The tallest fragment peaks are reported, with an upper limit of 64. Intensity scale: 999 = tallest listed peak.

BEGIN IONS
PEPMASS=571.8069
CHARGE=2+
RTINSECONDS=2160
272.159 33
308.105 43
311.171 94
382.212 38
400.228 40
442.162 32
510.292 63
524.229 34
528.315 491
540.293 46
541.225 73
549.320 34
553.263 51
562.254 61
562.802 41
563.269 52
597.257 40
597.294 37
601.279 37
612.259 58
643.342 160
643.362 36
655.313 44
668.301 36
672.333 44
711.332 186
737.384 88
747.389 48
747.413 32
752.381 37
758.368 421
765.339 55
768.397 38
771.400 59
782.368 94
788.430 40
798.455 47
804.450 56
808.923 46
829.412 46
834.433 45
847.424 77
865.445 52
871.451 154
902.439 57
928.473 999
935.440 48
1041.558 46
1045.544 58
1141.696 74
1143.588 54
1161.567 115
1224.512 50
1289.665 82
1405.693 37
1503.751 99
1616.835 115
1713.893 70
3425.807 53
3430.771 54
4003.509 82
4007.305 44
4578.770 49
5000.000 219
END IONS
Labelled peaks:
| m/z | ion |
|---|---|
| 528.32 | y5 |
| 643.34 | y6 |
| 758.37 | y7 |
| 871.45 | y8 |
| 928.47 | y9 |
| 1041.56 | y10 |
| 272.16 | b3 |
| 597.29 | b6-H2O |
| 562.80 | parent-H2O++ |
| 311.17 | int(PNV) |
Candidate: TLGIDDPNVAK 99%
Mods: none | Molecular formula: C49H83N13O18 | Monoisotopic mass: 1141.5979 Da | Intensity explained: 43% | Cleavages seen: 6 of 10 | Observed mass: 1141.599 Da | Stretches of unproven order: P7-K11

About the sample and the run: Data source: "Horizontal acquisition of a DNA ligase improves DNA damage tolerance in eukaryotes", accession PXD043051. Taxonomy: Adineta vaga. Experimental condition: material: whole animal soluble protein extract. Proteolysis was carried out with trypsin. The experiment used timsTOF Pro as its mass spectrometer.